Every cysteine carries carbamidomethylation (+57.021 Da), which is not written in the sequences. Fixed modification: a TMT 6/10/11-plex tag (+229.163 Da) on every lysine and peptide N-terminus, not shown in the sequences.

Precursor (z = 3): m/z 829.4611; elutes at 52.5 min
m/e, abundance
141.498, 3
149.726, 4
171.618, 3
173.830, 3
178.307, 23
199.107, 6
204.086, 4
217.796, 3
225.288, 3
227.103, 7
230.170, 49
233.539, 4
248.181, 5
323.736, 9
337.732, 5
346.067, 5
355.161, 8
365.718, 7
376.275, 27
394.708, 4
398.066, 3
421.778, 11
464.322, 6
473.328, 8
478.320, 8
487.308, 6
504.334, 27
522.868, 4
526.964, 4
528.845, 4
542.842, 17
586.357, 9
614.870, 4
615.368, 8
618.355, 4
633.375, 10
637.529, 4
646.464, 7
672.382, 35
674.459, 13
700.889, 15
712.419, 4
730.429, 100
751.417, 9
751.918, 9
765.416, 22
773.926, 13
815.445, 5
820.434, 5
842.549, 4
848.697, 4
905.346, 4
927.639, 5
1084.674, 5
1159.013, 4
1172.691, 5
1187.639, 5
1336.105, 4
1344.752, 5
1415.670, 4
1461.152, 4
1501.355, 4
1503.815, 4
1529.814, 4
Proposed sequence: SKPALESGDGEQVPEQK
Estimated probability: 99%
Lower-ranked matches: none in contention
Modified residues: only the fixed ones | Elemental formula: C99[13C]12H183N24[15N]3O36 | Monoisotopic mass: 2485.3633 Da | Protein match: Ubiquitin carboxyl-terminal hydrolase 5 (Usp5, P56399) | Location: 390-406 | Organism: Mus musculus | Specificity: one end was not made by the enzyme | Residues whose order the peaks leave open: S1-K2, P3-A4, Q12-V13
Explained peaks: y4 730.429 | tag ion 230.170 | b9^2+ 672.382 | y1 376.275 | y2 504.334 | b11^2+ 765.416 | b6^2+ 542.842 | b10^2+ 700.889 | b2 674.459 | b4^2+ 421.778 | y3 633.375 | b7^2+ 586.357 | internal PEQ 355.161 | b5^2+ 478.320 | y3-H2O 615.368 | a2 646.464 | y4^2+ 365.718 | internal PE 227.103 | internal PE-CO 199.107 | y2-NH3 487.308 | b6 1084.674 | b12-H2O^2+ 820.434 | b2^2+ 337.732 | b8^2+ 614.870 | b11 1529.814 | b4 842.549 | y4-H2O 712.419

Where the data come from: Organism of origin: Mus musculus. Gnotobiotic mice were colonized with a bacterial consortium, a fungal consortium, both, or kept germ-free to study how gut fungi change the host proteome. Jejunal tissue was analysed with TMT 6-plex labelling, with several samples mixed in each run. Sample details: material: jejunal tissue. Proteins were cut into peptides with trypsin. For these measurements the instrument was Orbitrap Fusion Lumos and fragmentation was done by HCD.